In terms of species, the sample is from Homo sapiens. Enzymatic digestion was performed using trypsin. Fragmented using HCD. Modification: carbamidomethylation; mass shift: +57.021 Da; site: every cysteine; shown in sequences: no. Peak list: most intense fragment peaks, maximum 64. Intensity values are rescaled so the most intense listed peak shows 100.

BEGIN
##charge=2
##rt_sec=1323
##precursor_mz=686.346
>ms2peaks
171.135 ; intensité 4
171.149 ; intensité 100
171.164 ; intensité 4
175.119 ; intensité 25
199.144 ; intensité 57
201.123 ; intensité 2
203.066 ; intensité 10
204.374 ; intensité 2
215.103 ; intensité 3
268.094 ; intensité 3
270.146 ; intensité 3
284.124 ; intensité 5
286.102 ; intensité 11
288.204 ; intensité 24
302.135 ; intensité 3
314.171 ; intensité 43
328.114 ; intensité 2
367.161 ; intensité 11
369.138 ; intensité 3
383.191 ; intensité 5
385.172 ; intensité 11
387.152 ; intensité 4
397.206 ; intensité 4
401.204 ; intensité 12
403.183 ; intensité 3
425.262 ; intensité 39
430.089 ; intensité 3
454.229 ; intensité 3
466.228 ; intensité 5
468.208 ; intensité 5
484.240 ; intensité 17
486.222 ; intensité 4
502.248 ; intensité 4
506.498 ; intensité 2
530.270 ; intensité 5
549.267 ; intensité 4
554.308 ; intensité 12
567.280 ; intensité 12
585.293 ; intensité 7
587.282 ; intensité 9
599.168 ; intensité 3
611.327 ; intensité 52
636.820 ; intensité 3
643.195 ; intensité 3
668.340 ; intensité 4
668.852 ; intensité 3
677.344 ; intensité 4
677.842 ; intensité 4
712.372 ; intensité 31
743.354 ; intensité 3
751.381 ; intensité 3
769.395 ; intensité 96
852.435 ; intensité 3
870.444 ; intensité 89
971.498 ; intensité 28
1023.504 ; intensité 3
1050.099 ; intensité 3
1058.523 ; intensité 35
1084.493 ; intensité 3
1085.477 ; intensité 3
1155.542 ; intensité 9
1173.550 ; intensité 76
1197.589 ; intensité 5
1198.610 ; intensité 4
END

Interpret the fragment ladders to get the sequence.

Given a precursor m/z of 686.346 and a charge of 2+, the neutral mass equals 1370.677 Da.

y series (read from the C-terminus; start 19.018, water plus a proton):
y1 175.119: +156.101 = R
y2 288.204: +113.085 = L/I
y3 425.262: +137.058 = H
y4 554.308: +129.046 = E
y5 611.327: +57.019 = G
y6 712.372: +101.045 = T
y7 769.395: +57.023 = G
y8 870.444: +101.049 = T
y9 971.498: +101.054 = T
y10 1058.523: +87.025 = S
y11 1173.550: +115.027 = a mass that would fit D
From the last y ion to the whole peptide (MH+): 198.13 = a mass that would fit V + V

Series: b; read from: N-terminus; start: a proton (1.007):
b2 199.144: +198.137 = a mass that would fit V + V
b3 314.171: +115.027 = a mass that would fit D
b4 401.204: +87.033 = S
b5 502.248: +101.044 = T
b? 1084.493: +582.245 = a stretch that the mass alone does not identify
MH+ minus water minus the last b ion: 269.18 = maybe L/I + R; order not shown

Combined: {198.137}{115.027}STTGTGEHLR. These steps give only the mass of each gap. Read L as L or I.

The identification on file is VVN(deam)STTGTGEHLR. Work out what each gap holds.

VV weighs 198.137, for the gap of 198.137.
N(deam) weighs 115.027, for the gap of 115.027.
The whole peptide comes to 1370.679 Da, against 1370.677 measured.

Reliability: 99%
Peak annotations:
ion	m/z
y1	175.119
y2	288.204
y3	425.262
y4	554.308
y5	611.327
y6	712.372
y7	769.395
y8	870.444
y9	971.498
y10	1058.523
y11	1173.550
y11²⁺	587.282
y12²⁺	636.820
b2	199.144
b3	314.171
b4	401.204
b5	502.248
b11	1084.493
y7-H2O	751.381
y8-H2O	852.435
y11-H2O	1155.542
b4-H2O	383.191
b5-H2O	484.240
b6-H2O	585.293
b8-H2O	743.354
a2	171.149
prec-H2O²⁺	677.344
internal N(deam)S	203.066
internal VN(deam)	215.103
internal VN(deam)S-H2O	284.124
internal VN(deam)S	302.135
internal VN(deam)ST	403.183
prec-H2O²⁺+i	677.842